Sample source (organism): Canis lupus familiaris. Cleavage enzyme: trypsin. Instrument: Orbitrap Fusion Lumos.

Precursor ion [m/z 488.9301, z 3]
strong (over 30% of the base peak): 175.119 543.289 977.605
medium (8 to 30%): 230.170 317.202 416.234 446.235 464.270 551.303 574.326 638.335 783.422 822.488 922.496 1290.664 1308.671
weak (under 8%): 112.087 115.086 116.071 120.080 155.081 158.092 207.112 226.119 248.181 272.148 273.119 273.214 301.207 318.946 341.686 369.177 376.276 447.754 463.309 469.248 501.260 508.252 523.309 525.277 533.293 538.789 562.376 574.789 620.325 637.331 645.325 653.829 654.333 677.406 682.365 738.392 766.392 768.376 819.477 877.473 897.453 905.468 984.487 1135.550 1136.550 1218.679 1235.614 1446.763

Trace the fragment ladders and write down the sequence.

A neutral mass of 1463.768 Da follows from the precursor at m/z 488.9301 with charge 3+.

y series (read from the C-terminus; start 19.018, water plus a proton):
y1 175.119: +156.101 = R
y ion 446.235: +271.116 = perhaps D + R (order unknown)
y ion 543.289: +97.054 = P
End of the y ladder to MH+: 921.49 = a gap of unknown composition

From the N-terminus, the b series, with one proton (1.007) as its origin:
b1 317.202: +316.195 = S with the terminal +229.16
b2 464.270: +147.068 = F
b3 551.303: +87.033 = S
b4 638.335: +87.032 = S
b5 766.392: +128.057 = Q
b6 922.496: +156.104 = R
b ion 1290.664: +368.168 = a gap of unknown composition
What is left from the last b ion to MH+ less water: 156.10 = R

Result: [TMT6plex]-SFSSQRP[271.116]R, incomplete where a mass is shown.

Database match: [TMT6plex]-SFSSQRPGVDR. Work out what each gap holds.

271.116 = GVD (calculated 271.117)
Whole peptide: calculated 1463.768 Da, measured 1463.768.

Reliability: 0.99
Peak assignments: 543.29 = y5+ | 175.12 = y1+ | 1290.66 = b10+ | 230.17 = intact tag | 551.30 = b3+ | 922.50 = b6+ | 464.27 = b2+ | 638.34 = b4+ | 446.24 = y4+ | 317.20 = b1+ | 120.08 = immonium F | 682.37 = y6-NH3+ | 533.29 = b3-H2O+ | 272.15 = y5++ | 538.79 = b8++ | 369.18 = internal PGVD | 158.09 = y1-NH3+ | 501.26 = y9++ | 905.47 = b6-NH3+ | 620.33 = b4-H2O+ | 766.39 = b5+ | 273.12 = y2-NH3+ | 112.09 = immonium R-NH3 | 984.49 = y9-NH3+ | 341.69 = y6-NH3++ | 897.45 = y8-NH3+ | 525.28 = y5-H2O+ | 574.79 = y10++ | 155.08 = internal PG | 523.31 = a3+